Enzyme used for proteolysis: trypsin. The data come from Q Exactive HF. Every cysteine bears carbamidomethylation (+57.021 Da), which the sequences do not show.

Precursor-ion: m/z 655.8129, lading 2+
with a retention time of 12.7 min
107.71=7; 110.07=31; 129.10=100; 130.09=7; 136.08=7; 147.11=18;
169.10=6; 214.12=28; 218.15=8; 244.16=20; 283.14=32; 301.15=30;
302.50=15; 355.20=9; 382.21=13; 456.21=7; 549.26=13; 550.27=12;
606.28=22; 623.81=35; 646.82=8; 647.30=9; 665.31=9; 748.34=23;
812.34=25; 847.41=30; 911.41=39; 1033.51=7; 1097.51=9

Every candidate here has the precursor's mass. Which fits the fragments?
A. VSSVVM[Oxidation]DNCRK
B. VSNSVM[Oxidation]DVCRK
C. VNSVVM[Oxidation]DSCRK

It's C: VNSVVM[Oxidation]DSCRK. Per candidate, the matched b and y ions number 2 for A, 3 for B and 11 for C.

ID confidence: confident
Identified fragments: {"129.10": "y1-H2O+", "130.09": "y1-NH3+", "147.11": "y1+", "214.12": "b2+", "283.14": "b3-H2O+", "301.15": "b3+", "382.21": "b4-H2O+", "456.21": "y7++", "549.26": "y9++", "550.27": "y4+", "606.28": "y10++", "623.81": "precursor-CH4SO++", "647.30": "precursor-NH3++", "665.31": "y5+", "748.34": "y6-CH4SO+", "812.34": "y6+", "847.41": "y7-CH4SO+", "911.41": "y7+", "1033.51": "y9-CH4SO+", "1097.51": "y9+"}